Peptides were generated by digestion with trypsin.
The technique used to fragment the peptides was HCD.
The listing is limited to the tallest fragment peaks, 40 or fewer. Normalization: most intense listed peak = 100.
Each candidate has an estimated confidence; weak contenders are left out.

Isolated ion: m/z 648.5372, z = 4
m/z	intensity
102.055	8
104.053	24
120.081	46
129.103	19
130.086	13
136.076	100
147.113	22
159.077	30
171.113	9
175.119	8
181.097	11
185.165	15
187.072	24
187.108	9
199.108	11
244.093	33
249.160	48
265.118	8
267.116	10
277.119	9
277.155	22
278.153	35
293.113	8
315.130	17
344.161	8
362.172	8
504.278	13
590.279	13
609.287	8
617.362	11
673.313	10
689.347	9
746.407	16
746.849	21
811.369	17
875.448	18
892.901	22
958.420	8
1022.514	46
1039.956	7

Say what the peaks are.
{"136.076": "imm(Y)", "120.081": "imm(F)", "278.153": "y2", "244.093": "b3", "159.077": "a2", "187.072": "b2", "104.053": "imm(M)", "892.901": "y14^2", "147.113": "y1", "746.849": "y12^2", "129.103": "y1-H2O", "811.369": "y13^2", "315.130": "b4", "130.086": "y1-NH3", "181.097": "int(PT-H2O)", "199.108": "int(PT)", "673.313": "y11^2", "277.119": "int(EF)", "171.113": "int(PT-CO)", "293.113": "int(YE)", "265.118": "int(TY)", "958.420": "y15^2", "609.287": "y10^2", "102.055": "imm(E)", "344.161": "int(PTY-H2O)", "362.172": "int(PTY)", "1039.956": "y16^2"}

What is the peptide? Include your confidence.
{"DAGAPTYMYEFQYRPSFSSDMK": 0.99}

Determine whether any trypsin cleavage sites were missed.
There are none.